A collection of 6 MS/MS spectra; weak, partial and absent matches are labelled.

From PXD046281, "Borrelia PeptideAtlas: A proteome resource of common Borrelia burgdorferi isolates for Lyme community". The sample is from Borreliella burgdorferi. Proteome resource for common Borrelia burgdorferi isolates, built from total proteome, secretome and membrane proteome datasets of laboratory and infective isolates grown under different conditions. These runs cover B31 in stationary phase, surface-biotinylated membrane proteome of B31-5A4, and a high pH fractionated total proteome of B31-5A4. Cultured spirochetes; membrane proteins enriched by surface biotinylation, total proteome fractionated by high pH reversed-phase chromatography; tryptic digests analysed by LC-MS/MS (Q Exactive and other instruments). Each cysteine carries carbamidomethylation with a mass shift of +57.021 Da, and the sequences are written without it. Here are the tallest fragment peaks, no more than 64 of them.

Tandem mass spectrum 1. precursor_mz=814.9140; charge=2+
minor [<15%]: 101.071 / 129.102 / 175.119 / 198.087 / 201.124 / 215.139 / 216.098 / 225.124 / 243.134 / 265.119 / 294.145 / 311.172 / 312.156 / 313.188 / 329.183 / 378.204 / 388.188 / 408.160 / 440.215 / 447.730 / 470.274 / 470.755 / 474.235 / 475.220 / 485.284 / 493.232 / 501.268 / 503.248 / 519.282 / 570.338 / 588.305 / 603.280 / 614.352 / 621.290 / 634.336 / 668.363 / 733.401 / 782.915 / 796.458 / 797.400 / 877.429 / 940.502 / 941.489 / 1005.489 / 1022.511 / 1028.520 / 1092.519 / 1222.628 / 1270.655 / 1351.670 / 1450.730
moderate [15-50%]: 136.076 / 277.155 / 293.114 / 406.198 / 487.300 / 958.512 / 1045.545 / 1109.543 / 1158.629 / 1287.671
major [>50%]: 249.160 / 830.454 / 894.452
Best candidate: IYELSQPYM[Oxidation]PSKR picked at isotope +1 [very strong, 99%]
Formula: C73H114N18O22S
Theoretical neutral mass: 1626.8076 Da
Explained intensity: 91%
Bonds covered: 9 of 12
Order not shown by the fragments: I1-Y2, P10-K12
Matched peaks:
- imm Q, 101.071
- imm Y, 136.076
- y1, 175.119
- int SQ-H2O, 198.087
- int LS, 201.124
- int EL-CO, 215.139
- int SQ, 216.098
- int EL-H2O, 225.124
- int EL, 243.134
- a2, 249.160
- int YE-CO, 265.119
- b2, 277.155
- int YE, 293.114
- int LSQ-H2O, 311.172
- int PSK, 313.188
- int LSQ, 329.183
- a3, 378.204
- b3-H2O, 388.188
- b3, 406.198
- int PYM[Oxidation], 408.160
- y7^2, 447.730
- y4-NH3, 470.274
- y4, 487.300
- int YELS, 493.232
- b4-H2O, 501.268
- y8-NH3^2, 503.248
- b4, 519.282
- y5-CH4SO, 570.338
- b5-H2O, 588.305
- y5, 634.336
- y6-CH4SO, 733.401
- y6, 797.400
- y7-CH4SO, 830.454
- y7-NH3, 877.429
- y7, 894.452
- y8-CH4SO, 958.512
- y8-NH3, 1005.489
- y8, 1022.511
- y9-CH4SO, 1045.545
- y9-NH3, 1092.519
- y9, 1109.543
- y10-CH4SO, 1158.629
- y10, 1222.628
- y11-CH4SO, 1287.671
- y11, 1351.670
- y12-CH4SO, 1450.730

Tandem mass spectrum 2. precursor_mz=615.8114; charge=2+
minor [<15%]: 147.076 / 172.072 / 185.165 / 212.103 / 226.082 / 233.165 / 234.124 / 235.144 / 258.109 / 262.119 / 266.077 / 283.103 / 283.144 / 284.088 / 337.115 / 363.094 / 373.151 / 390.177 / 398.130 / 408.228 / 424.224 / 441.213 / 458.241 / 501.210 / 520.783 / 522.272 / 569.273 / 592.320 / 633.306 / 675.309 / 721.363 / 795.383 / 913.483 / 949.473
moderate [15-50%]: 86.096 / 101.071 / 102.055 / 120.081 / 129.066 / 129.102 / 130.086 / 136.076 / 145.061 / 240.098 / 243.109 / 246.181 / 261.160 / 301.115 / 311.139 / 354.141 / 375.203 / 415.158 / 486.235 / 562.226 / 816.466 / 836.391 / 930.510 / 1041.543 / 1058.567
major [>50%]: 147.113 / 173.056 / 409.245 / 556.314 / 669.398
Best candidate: [Acetyl]-EQ[Deamidated]NFIFYVK [weak, 60%] / [Acetyl]-EQNFIFYVK picked at isotope +1 [very weak, 30%]
The extra dalton could be deamidation or an isotope peak.
Matched peaks under the best match:
- imm L/I, 86.096
- imm E, 102.055
- imm F, 120.081
- y1-H2O, 129.102
- y1-NH3, 130.086
- imm Y, 136.076
- y1, 147.113
- int FI-CO, 233.165
- int NF-CO, 234.124
- y2, 246.181
- int FI, 261.160
- int NF, 262.119
- int FY-CO, 283.144
- int FY, 311.139
- int NFI, 375.203
- int FIF, 408.228
- y3, 409.245
- int IFY, 424.224
- int NFIF, 522.272
- y4, 556.314
- y5, 669.398
- y6, 816.466
- y7-NH3, 913.483
- y7, 930.510

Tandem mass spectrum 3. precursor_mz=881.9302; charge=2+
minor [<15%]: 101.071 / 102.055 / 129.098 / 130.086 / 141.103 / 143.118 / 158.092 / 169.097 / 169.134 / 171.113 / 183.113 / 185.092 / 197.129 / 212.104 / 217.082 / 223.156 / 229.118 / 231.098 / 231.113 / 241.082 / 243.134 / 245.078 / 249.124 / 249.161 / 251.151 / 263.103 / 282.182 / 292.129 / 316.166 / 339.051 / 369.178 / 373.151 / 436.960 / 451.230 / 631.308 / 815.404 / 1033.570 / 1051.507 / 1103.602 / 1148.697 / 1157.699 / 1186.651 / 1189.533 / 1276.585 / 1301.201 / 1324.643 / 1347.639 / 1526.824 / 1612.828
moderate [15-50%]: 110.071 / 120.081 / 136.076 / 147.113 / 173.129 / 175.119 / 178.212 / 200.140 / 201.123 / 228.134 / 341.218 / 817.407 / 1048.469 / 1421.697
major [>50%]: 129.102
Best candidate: not identified

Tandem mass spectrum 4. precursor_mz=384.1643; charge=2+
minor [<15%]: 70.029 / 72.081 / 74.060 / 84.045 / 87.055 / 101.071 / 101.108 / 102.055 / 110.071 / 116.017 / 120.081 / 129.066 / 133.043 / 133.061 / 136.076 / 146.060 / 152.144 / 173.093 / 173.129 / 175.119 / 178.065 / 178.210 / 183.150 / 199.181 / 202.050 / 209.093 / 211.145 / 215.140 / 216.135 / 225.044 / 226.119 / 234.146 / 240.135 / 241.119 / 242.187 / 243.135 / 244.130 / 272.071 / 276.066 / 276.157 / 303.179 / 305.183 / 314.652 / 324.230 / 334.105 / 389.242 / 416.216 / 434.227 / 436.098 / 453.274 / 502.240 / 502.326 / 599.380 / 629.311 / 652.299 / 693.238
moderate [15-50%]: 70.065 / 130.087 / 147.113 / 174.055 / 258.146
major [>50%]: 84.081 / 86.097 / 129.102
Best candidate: unidentified

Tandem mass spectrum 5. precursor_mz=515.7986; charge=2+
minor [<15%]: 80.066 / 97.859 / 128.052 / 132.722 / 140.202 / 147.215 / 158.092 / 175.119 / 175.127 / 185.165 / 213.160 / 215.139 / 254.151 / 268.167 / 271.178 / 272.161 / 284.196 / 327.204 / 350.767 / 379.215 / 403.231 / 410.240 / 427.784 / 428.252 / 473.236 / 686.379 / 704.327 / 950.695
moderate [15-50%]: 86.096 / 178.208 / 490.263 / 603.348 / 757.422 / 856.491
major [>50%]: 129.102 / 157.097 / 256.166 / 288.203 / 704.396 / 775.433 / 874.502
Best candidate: [Acetyl]-IVATISDLR picked at isotope +1 [strong, 90%]
Formula: C45H80N12O15
Theoretical neutral mass: 1028.5866 Da
Explained intensity: 58%
Bonds covered: 8 of 8
Order not shown by the fragments: none
Matched peaks:
- imm L/I, 86.096
- y1-NH3, 158.092
- y1, 175.119
- int TI, 215.139
- int VAT-H2O, 254.151
- y2-NH3, 271.178
- int VAT, 272.161
- y2, 288.203
- y7-H2O^2, 379.215
- y3, 403.231
- y4-NH3, 473.236
- y4, 490.263
- y5, 603.348
- y6-H2O, 686.379
- y6, 704.396
- y7-H2O, 757.422
- y7, 775.433
- y8-H2O, 856.491
- y8, 874.502

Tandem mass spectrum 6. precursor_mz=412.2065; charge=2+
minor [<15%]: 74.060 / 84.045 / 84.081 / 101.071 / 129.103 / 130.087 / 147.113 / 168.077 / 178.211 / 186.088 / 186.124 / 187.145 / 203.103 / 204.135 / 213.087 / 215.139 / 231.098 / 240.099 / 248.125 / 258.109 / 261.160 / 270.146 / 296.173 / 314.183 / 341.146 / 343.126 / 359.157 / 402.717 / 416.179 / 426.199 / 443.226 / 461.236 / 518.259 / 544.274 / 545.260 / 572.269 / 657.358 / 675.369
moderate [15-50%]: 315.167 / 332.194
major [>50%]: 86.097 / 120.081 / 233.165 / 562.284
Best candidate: M[Oxidation]LDKN[Deamidated]GK picked at isotope +1 [very strong, 99%]
Formula: C33H59N9O13S
Theoretical neutral mass: 821.3953 Da
Explained intensity: 39%
Bonds covered: 4 of 6
Order not shown by the fragments: D3-N5
Matched peaks:
- imm K-NH3, 84.081
- imm L/I, 86.097
- y1-H2O, 129.103
- y1-NH3, 130.087
- y1, 147.113
- y2-H2O, 186.124
- y2, 204.135
- int DKN[Deamidated], 359.157
- int DKN[Deamidated]G, 416.179
- y5-H2O, 544.274
- y5-NH3, 545.260
- y5, 562.284
- y6-H2O, 657.358
- y6, 675.369